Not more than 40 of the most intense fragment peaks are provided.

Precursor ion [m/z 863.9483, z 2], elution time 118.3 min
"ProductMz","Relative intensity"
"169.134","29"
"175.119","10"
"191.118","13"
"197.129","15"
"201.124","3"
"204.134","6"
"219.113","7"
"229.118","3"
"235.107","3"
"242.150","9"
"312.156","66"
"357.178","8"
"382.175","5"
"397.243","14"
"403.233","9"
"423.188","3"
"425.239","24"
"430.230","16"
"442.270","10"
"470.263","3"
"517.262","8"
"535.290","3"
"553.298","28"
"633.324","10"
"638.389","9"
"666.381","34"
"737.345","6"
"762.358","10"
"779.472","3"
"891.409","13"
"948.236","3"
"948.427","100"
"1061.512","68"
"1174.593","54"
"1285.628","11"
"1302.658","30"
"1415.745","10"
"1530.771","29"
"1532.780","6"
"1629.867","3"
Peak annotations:
175.119 → y1
403.233 → y3
633.324 → y5
762.358 → y6
891.409 → y7
948.427 → y8
1061.512 → y9
1174.593 → y10
1302.658 → y11
1415.745 → y12
1530.771 → y13
197.129 → b2
312.156 → b3
425.239 → b4
553.298 → b5
666.381 → b6
779.472 → b7
1285.628 → y11-NH3
535.290 → b5-H2O
169.134 → a2
397.243 → a4
638.389 → a6
201.124 → int(DL-CO)
229.118 → int(DL)
242.150 → int(LQ)
357.178 → int(DLQ)
470.263 → int(DLQL)
Possible identities:
  PVDLQLIGEETEVER - 99%
Calculated mass: 1725.8785 Da
Mass error: +2.1 ppm
Matched intensity: 87%
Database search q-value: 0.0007
Precursor neutral mass: 1725.882 Da
Stretches of unproven order: P1-V2, T11-E12, V13-E14

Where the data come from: Conditions of this sample: organism: Bdellovibrio bacteriovorus; material: cells; extract: whole cell extract; method: Q Exactive, HCD, 120 min gradient. Proteins were cut into peptides with trypsin. MS/MS fragmentation: HCD.